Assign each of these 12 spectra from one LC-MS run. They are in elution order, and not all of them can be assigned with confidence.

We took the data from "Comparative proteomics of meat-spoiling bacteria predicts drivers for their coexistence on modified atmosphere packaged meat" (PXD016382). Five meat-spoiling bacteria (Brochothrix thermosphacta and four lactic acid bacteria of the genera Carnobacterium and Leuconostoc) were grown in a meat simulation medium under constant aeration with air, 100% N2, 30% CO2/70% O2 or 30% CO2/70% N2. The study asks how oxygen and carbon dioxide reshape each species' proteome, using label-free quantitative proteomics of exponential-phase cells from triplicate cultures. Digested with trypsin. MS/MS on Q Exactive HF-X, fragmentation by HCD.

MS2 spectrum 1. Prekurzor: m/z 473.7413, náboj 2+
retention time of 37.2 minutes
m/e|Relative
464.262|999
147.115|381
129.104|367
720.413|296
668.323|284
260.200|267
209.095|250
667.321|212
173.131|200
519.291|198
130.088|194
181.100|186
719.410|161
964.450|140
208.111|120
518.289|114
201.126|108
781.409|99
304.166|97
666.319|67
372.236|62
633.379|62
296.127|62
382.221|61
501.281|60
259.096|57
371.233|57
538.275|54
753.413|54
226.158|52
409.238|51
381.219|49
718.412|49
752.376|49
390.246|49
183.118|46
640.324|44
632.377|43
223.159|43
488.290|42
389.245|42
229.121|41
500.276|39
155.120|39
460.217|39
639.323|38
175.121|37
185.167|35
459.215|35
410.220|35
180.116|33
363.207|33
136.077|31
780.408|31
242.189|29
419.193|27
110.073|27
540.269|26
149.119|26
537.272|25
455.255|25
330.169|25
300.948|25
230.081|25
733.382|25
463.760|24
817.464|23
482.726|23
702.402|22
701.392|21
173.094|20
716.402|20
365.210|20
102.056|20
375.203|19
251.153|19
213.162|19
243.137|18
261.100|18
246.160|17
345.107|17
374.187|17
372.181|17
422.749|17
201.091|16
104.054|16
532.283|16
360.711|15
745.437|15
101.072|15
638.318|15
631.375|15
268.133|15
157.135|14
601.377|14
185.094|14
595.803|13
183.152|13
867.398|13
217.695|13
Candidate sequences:
1. NDDILEAR selected as M+1	moderate, 80%
2. anything else	very weak, 20%
What each peak is: y1+ at 175.121; y2+ at 246.160; y3+ at 375.203; y4+ at 488.290; y5+ at 601.377; y6+ at 716.402; b2+ at 230.081; b3+ at 345.107; imm. E at 102.056

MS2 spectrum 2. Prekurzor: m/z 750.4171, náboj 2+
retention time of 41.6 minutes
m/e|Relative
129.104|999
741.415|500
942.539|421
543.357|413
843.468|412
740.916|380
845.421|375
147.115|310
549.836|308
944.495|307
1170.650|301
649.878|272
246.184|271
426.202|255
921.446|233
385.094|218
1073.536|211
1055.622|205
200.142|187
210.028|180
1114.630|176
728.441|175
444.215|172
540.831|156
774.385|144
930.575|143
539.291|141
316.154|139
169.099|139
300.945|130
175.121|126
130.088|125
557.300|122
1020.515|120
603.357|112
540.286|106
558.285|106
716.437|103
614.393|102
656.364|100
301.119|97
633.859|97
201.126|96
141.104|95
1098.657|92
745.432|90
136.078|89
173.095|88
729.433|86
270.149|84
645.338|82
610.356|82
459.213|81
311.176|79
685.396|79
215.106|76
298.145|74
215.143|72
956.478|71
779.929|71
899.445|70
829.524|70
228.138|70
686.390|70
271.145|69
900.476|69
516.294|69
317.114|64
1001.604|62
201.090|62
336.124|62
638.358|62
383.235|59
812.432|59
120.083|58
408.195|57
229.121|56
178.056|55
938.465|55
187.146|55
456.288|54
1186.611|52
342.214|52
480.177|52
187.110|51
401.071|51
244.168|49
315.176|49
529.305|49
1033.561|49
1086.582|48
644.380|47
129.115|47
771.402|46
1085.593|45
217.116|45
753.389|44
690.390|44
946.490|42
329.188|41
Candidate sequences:
1. EAKDLVDNAPSIVK selected as M+1	very strong, 99%
Formula: C65H111N17O23; Explained intensity: 49%
What each peak is: y1+ at 147.115; y2+ at 246.184; y5+ at 543.357; y6+ at 614.393; y7+ at 728.441; y8+ at 843.468; y9+ at 942.539; y10+ at 1055.622; y11+ at 1170.650; y12++ at 649.878; y13++ at 685.396; b2+ at 201.090; b3+ at 329.188; b4+ at 444.215; b5+ at 557.300; b6+ at 656.364; b7+ at 771.402; b9+ at 956.478; y1-H2O+ at 129.104; y1-NH3+ at 130.088; b3-H2O+ at 311.176; b4-H2O+ at 426.202; b5-H2O+ at 539.291; b6-H2O+ at 638.358; b7-H2O+ at 753.389; b9-H2O+ at 938.465; a2+ at 173.095; a5+ at 529.305; precursor-H2O++ at 740.916; int DNA at 301.119; int KDLV at 456.288; precursor-H2O++ M+1 at 741.415

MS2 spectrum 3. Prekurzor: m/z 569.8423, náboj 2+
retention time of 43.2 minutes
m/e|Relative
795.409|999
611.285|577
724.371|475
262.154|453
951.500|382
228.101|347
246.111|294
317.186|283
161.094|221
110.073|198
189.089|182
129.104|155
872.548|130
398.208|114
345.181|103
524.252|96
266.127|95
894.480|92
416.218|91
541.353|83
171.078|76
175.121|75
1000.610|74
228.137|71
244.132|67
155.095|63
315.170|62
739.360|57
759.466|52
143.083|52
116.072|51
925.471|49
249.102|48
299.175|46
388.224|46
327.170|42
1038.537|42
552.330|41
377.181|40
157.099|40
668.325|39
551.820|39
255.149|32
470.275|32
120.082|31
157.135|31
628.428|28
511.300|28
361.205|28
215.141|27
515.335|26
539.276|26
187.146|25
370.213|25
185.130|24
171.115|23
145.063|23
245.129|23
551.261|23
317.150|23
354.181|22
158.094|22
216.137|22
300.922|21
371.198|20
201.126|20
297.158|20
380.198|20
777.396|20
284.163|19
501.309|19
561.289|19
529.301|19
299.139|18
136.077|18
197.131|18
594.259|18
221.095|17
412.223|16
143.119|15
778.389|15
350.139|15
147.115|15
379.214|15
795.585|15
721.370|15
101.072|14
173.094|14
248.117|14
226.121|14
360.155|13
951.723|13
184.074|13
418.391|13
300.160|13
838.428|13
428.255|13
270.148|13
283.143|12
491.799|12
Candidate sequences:
1. HQLMILVQR selected as M+1	moderate, 70%
2. anything else	very weak, 30%
What each peak is: y1+ at 175.121; y4+ at 515.335; y5+ at 628.428; y6+ at 759.466; y7+ at 872.548; y8+ at 1000.610; b2+ at 266.127; b3+ at 379.214; y1-NH3+ at 158.094; b2-H2O+ at 248.117; b2-NH3+ at 249.102; b3-H2O+ at 361.205; imm. Q at 101.072; imm. H at 110.073

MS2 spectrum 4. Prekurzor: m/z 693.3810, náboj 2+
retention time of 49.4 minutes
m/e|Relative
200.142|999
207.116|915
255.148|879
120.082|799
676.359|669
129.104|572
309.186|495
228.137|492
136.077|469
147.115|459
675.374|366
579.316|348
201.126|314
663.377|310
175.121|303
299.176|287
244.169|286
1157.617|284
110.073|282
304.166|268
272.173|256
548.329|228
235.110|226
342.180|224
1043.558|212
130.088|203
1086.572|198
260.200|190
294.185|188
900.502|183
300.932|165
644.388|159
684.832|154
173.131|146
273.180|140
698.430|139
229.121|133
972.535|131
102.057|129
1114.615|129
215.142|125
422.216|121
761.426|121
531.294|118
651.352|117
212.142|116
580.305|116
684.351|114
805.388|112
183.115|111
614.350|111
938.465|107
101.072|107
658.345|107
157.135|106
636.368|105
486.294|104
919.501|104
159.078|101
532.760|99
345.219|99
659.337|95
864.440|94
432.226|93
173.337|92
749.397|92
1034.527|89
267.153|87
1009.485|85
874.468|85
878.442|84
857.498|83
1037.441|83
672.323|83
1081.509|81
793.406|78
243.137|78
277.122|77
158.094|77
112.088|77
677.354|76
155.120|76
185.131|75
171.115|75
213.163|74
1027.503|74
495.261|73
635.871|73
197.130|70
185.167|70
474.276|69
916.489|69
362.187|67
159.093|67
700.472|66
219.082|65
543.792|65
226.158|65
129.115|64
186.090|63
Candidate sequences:
1. NIAWSDKYIFK selected as M+1	very strong, 98%
Formula: C67H97N15O17; Explained intensity: 31%; Source protein: Sugar specific permease (KIJ07_01130, A0ABS7V0Z0)
What each peak is: y1+ at 147.115; y2+ at 294.185; y5+ at 698.430; y7+ at 900.502; y8+ at 1086.572; y8++ at 543.792; y9+ at 1157.617; y9++ at 579.316; b2+ at 228.137; b3+ at 299.176; y1-H2O+ at 129.104; y1-NH3+ at 130.088; a2+ at 200.142; imm. F at 120.082; imm. Y at 136.077; imm. W at 159.093

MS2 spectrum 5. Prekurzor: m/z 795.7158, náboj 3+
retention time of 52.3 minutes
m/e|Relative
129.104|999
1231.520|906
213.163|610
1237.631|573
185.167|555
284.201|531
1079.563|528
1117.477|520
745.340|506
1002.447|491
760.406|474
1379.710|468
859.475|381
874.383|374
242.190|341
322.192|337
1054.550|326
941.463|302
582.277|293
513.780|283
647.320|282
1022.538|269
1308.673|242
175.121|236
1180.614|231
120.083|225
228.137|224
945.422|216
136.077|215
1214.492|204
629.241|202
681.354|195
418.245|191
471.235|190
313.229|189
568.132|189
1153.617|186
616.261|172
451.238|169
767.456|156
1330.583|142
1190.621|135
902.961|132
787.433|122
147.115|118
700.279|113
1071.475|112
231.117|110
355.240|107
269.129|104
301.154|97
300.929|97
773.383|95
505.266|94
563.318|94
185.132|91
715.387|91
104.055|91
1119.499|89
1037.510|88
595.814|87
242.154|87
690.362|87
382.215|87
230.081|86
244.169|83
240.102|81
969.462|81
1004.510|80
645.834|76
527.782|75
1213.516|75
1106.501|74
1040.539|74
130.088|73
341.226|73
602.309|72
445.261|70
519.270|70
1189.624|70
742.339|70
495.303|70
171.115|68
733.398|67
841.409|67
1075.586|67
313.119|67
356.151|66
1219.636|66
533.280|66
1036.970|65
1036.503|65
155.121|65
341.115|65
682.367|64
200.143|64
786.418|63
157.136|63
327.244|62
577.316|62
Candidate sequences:
1. LKAPGNMNDLVNN(deam)GAEYMEFR selected as M+1	strong, 90%
Formula: C102H158N28O34S2; Explained intensity: 38%; Source protein: Glutamate--cysteine ligase (KII88_04925, A0AB35FZD6)
What each peak is: y1+ at 175.121; y2+ at 322.192; y3+ at 451.238; y4+ at 582.277; y5+ at 745.340; y6+ at 874.383; y7+ at 945.422; y8+ at 1002.447; y9+ at 1117.477; y10+ at 1231.520; y10++ at 616.261; y11+ at 1330.583; b2+ at 242.190; b3+ at 313.229; b9+ at 941.463; b9++ at 471.235; b10+ at 1054.550; b10++ at 527.782; b11+ at 1153.617; b11++ at 577.316; y10-H2O+ at 1213.516; y10-NH3+ at 1214.492; b10-NH3+ at 1037.510; b10-NH3++ at 519.270; int PGN at 269.129; int PGNMND at 629.241; imm. M at 104.055; imm. F at 120.083; imm. Y at 136.077

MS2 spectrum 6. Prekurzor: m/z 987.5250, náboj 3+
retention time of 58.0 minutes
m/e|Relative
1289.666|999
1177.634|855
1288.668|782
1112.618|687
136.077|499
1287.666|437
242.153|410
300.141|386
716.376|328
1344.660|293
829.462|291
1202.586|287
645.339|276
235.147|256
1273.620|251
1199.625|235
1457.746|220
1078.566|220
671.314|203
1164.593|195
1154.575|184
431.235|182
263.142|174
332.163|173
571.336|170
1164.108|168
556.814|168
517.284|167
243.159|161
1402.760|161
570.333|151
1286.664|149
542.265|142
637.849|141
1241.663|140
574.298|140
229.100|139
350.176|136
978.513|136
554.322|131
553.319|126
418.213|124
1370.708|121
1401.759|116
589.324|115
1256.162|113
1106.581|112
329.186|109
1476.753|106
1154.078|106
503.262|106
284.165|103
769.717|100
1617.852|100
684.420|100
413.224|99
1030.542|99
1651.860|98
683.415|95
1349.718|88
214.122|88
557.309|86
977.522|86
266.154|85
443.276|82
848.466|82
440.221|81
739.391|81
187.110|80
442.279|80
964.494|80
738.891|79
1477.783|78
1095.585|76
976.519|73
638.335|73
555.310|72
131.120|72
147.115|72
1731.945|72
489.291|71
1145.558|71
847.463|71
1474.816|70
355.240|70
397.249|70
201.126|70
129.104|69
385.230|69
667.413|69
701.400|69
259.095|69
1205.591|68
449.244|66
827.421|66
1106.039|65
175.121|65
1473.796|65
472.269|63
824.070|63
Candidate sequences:
1. DIIIDAHSVNVPMAIEEPSVIAAANNGAK selected as M+1	very strong, 99%
Formula: C128H211N35O43S; Explained intensity: 33%; Source protein: 3-hydroxy-3-methylglutaryl coenzyme A reductase (KII88_02735, A0AB35FXZ5)
What each peak is: y1+ at 147.115; y5+ at 503.262; y6+ at 574.298; y7+ at 645.339; y8+ at 716.376; y9+ at 829.462; y12+ at 1112.618; y12++ at 556.814; y13+ at 1241.663; y14+ at 1370.708; b10+ at 1078.566; b11+ at 1177.634; b11++ at 589.324; b12++ at 637.849; b14++ at 738.891; y1-H2O+ at 129.104; y8-NH3++ at 350.176; y12-NH3+ at 1095.585; b18-NH3++ at 964.494; a2+ at 201.126; int AAA at 214.122; int PSV-H2O at 266.154; int PSV at 284.165; int PMA at 300.141; int VIAA at 355.240; int PSVI at 397.249; int PMAI at 413.224; int PMAIEE at 671.314; b14++ M+1 at 739.391

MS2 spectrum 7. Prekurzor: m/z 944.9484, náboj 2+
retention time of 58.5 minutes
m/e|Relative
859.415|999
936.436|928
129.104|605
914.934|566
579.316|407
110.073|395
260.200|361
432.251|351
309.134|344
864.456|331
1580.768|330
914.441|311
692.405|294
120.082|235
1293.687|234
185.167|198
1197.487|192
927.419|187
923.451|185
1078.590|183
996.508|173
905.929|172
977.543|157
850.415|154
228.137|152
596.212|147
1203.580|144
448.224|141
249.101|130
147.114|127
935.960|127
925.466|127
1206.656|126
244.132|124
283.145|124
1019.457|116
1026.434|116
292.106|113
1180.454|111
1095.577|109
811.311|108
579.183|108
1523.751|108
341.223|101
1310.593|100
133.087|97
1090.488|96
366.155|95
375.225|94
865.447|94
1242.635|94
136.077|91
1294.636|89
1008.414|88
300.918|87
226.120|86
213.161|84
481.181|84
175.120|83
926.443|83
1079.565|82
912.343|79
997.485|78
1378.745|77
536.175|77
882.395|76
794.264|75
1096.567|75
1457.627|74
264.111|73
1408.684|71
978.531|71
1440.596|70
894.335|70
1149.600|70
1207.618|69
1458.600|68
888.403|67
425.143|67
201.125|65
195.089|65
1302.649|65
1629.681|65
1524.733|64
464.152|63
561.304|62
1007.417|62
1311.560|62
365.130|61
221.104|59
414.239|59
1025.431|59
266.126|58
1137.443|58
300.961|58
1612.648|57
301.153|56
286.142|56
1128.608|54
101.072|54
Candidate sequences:
1. (carb)-QHGDDSGATLGDIFGDKL	very weak, 25%
2. anything else	moderate, 75%
What each peak is: y2+ at 260.200; y3+ at 375.225; y4+ at 432.251; y5+ at 579.316; y6+ at 692.405; y8+ at 864.456; y9+ at 977.543; y10+ at 1078.590; y11+ at 1149.600; y12+ at 1206.656; y13+ at 1293.687; y14+ at 1408.684; y15+ at 1523.751; y16+ at 1580.768; y17++ at 859.415; b2+ at 309.134; b3+ at 366.155; b4+ at 481.181; b5+ at 596.212; b8+ at 811.311; b9+ at 912.343; b10+ at 1025.431; b12+ at 1197.487; b13+ at 1310.593; b14+ at 1457.627; b16+ at 1629.681; y4-H2O+ at 414.239; y5-H2O+ at 561.304; y17-H2O++ at 850.415; b2-NH3+ at 292.106; b4-NH3+ at 464.152; b5-NH3+ at 579.183; b8-NH3+ at 794.264; b9-H2O+ at 894.335; b10-H2O+ at 1007.417; b10-NH3+ at 1008.414; b12-NH3+ at 1180.454; b14-NH3+ at 1440.596; b16-NH3+ at 1612.648; precursor-H2O++ at 935.960; precursor-NH3++ at 936.436; int HG at 195.089; int DK at 244.132; int LGD at 286.142; int GDK at 301.153; int HGDD at 425.143; int FGDK at 448.224; imm. Q at 101.072; imm. H at 110.073; imm. F at 120.082

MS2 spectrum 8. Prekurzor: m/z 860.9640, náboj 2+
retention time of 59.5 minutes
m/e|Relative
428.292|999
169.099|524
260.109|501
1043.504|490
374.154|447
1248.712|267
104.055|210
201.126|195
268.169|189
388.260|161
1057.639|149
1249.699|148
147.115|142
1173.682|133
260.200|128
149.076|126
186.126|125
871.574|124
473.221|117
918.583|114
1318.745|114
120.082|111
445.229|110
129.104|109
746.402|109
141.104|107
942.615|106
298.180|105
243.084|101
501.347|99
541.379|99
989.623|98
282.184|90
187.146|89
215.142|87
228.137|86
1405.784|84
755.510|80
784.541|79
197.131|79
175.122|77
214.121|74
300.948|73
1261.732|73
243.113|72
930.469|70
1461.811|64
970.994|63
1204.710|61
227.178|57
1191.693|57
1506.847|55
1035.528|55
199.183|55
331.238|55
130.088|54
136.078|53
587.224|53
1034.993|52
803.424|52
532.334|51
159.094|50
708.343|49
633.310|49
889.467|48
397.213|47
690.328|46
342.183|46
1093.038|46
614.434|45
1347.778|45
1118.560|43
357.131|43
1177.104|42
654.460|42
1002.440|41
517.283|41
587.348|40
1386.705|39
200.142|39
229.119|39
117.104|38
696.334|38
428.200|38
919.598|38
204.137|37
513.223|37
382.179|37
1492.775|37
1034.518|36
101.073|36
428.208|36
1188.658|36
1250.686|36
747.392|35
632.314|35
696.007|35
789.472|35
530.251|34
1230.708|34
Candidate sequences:
1. MQNVGW(ox)AYTLIPAIK	moderate, 75%
2. anything else	very weak, 25%
What each peak is: y1+ at 147.115; y2+ at 260.200; y3+ at 331.238; y4+ at 428.292; y5+ at 541.379; y6+ at 654.460; y7+ at 755.510; y8+ at 918.583; y9+ at 989.623; y10+ at 1191.693; y11+ at 1248.712; y12+ at 1347.778; b2+ at 260.109; b3+ at 374.154; b4+ at 473.221; b5+ at 530.251; y1-H2O+ at 129.104; y1-NH3+ at 130.088; y10-H2O+ at 1173.682; y10-H2O++ at 587.348; y11-H2O+ at 1230.708; b2-NH3+ at 243.084; b3-NH3+ at 357.131; b5-NH3+ at 513.223; a4+ at 445.229; int IPA at 282.184; int QNV at 342.183; imm. Q at 101.073; imm. M at 104.055; imm. Y at 136.078; imm. W at 159.094

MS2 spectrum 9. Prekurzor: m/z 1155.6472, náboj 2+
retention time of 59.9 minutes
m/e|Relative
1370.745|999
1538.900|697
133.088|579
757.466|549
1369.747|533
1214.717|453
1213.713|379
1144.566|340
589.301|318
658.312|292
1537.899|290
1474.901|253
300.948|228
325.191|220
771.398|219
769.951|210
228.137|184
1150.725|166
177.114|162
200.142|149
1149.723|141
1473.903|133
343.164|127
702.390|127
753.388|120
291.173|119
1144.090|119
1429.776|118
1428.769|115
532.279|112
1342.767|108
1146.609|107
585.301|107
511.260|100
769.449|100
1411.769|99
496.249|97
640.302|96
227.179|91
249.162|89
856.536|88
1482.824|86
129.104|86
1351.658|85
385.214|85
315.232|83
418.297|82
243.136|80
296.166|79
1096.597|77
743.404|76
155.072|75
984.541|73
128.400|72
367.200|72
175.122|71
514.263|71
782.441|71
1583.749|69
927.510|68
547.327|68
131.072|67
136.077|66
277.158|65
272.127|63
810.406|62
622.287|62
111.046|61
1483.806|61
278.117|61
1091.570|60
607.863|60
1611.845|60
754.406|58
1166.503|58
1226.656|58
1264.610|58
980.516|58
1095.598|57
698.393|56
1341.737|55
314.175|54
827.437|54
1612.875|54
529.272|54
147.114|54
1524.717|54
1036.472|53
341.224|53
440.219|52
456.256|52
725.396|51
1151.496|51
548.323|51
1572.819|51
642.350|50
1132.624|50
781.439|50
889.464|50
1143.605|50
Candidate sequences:
1. EIAAESGLPVQPM(ox)IVPISALTR selected as M+2	moderate, 70%
2. EIAAESGLPVQ(deam)PM(ox)IVPISALTR selected as M+1	very weak, 30%
The 1 Da shift has two readings: isotope or deamidation.
What each peak is for the leading candidate: y1+ at 175.122; y5+ at 547.327; y7+ at 757.466; y8+ at 856.536; y11+ at 1213.713; y14+ at 1537.899; y14++ at 769.449; b2+ at 243.136; b3+ at 314.175; b4+ at 385.214; b7+ at 658.312; b8+ at 771.398; y14-CH4SO+ at 1473.903; b3-H2O+ at 296.166; b4-H2O+ at 367.200; b5-H2O+ at 496.249; b7-H2O+ at 640.302; b8-H2O+ at 753.388; a8+ at 743.404; int AAE at 272.127; int PVQ at 325.191; y14++ M+1 at 769.951; y11+ M+1 at 1214.717; y14-CH4SO+ M+1 at 1474.901; y14+ M+1 at 1538.900

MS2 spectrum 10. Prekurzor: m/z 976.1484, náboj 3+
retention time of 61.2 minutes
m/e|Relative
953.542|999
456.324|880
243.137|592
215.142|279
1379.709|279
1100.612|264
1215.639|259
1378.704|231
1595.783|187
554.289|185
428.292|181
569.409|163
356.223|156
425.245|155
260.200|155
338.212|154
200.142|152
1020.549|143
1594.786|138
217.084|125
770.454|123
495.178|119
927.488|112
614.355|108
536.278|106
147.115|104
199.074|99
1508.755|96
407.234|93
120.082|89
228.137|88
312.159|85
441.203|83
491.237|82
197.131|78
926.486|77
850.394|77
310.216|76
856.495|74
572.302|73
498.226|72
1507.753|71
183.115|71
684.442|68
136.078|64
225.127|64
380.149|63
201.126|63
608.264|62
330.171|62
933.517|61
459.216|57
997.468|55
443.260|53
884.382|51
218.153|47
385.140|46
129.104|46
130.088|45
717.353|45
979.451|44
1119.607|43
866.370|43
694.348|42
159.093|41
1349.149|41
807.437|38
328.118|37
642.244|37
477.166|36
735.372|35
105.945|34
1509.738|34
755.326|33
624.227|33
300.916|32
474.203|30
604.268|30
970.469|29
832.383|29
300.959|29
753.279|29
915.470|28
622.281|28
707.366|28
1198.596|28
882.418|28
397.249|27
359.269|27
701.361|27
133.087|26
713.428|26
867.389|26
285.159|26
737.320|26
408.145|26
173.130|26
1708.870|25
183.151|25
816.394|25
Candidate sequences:
1. ASFNAPIDVEFWDGEQVSYGVGEPIAK selected as M+1	strong, 85%
2. anything else	very weak, 15%
Formula: C134H193N31O43; Explained intensity: 16%; Source protein: Class I SAM-dependent methyltransferase (KII88_06175, A0AB35G0I6)
What each peak is: y1+ at 147.115; y2+ at 218.153; y4+ at 428.292; y6+ at 614.355; y7+ at 713.428; y8+ at 770.454; y9+ at 933.517; y10+ at 1020.549; y11+ at 1119.607; b5+ at 491.237; b7+ at 701.361; b8+ at 816.394; b9+ at 915.470; y1-H2O+ at 129.104; y1-NH3+ at 130.088; y2-H2O+ at 200.142; y2-NH3+ at 201.126; y18-NH3++ at 997.468; b5-NH3+ at 474.203; imm. F at 120.082; imm. Y at 136.078; imm. W at 159.093

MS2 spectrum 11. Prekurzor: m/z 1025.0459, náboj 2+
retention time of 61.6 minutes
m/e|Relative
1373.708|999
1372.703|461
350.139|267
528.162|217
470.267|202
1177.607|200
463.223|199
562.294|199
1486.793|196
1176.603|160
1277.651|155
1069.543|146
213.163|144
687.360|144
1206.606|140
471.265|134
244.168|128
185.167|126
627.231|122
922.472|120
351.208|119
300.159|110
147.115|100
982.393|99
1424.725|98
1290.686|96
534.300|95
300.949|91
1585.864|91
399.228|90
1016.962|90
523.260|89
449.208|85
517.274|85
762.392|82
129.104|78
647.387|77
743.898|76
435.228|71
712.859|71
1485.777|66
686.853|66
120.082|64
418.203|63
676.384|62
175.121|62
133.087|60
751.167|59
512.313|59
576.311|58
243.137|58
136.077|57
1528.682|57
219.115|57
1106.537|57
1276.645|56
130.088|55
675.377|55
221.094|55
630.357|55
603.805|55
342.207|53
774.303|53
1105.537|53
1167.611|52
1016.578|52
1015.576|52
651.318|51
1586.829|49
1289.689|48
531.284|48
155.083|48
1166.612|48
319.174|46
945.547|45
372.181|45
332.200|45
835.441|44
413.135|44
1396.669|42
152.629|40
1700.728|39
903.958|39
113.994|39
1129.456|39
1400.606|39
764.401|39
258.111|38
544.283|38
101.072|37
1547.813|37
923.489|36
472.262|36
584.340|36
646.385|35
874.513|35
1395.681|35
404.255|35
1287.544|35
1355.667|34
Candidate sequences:
1. YGEIVLPGINEGEILMGSR selected as M+2	very strong, 99%
Formula: C90H147N23O29S; Explained intensity: 36%
What each peak is: y1+ at 175.121; y3+ at 319.174; y6+ at 676.384; y10+ at 1105.537; y13+ at 1372.703; y13++ at 686.853; y14+ at 1485.777; b2+ at 221.094; b3+ at 350.139; b4+ at 463.223; b5+ at 562.294; b6+ at 675.377; y13-NH3+ at 1355.667; b5-H2O+ at 544.283; b11-H2O+ at 1167.611; a4+ at 435.228; a5+ at 534.300; imm. Y at 136.077; y13++ M+1 at 687.360; y10+ M+1 at 1106.537; y13+ M+1 at 1373.708; y14+ M+1 at 1486.793

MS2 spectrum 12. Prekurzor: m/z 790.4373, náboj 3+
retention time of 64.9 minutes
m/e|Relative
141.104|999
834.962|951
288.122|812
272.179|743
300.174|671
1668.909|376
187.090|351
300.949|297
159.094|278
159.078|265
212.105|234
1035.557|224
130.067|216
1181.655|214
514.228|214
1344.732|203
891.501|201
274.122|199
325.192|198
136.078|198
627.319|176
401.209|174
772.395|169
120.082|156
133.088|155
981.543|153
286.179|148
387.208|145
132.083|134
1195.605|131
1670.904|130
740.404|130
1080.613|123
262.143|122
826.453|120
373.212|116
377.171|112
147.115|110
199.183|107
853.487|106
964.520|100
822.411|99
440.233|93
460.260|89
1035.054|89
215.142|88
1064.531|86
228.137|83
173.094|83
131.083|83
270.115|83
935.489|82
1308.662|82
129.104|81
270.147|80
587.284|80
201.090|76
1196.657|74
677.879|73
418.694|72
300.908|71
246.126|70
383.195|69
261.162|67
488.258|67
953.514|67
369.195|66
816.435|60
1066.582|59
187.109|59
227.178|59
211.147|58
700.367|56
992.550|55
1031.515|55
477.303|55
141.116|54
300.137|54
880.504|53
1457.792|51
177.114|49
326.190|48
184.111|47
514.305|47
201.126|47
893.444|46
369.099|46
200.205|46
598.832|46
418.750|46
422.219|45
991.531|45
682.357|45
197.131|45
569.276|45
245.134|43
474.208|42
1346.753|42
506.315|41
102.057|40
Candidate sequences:
1. LWSAEIPNLYTVQIILHDDK selected as M+1	very strong, 99%
Formula: C110H170N26O32; Explained intensity: 63%; Source protein: beta-galactosidase (KIJ07_03310, A0ABS7V254)
What each peak is: y1+ at 147.115; y2+ at 262.143; y3+ at 377.171; y4+ at 514.228; y5+ at 627.319; y6+ at 740.404; y7+ at 853.487; y8+ at 981.543; y9+ at 1080.613; y10+ at 1181.655; y11+ at 1344.732; y12+ at 1457.792; y14+ at 1668.909; y14++ at 834.962; y15++ at 891.501; y17++ at 991.531; y18++ at 1035.054; b2+ at 300.174; b3+ at 387.208; b5+ at 587.284; b6+ at 700.367; y1-H2O+ at 129.104; y8-NH3+ at 964.520; y14-NH3++ at 826.453; b3-H2O+ at 369.195; b4-H2O+ at 440.233; b5-H2O+ at 569.276; b6-H2O+ at 682.357; b8-H2O+ at 893.444; a2+ at 272.179; int SA-CO at 131.083; int SA at 159.078; int AE-CO at 173.094; int PN-CO at 184.111; int II-CO at 199.183; int AE at 201.090; int TV at 201.126; int IP at 211.147; int PN at 212.105; int II at 227.178; int NL at 228.137; int WS-CO at 246.126; int WS at 274.122; int SAE at 288.122; int IPN at 325.192; int SAEI at 401.209; int PNLY at 488.258; imm. E at 102.057; imm. Y at 136.078; imm. W at 159.094; y18++ M+1 at 1035.557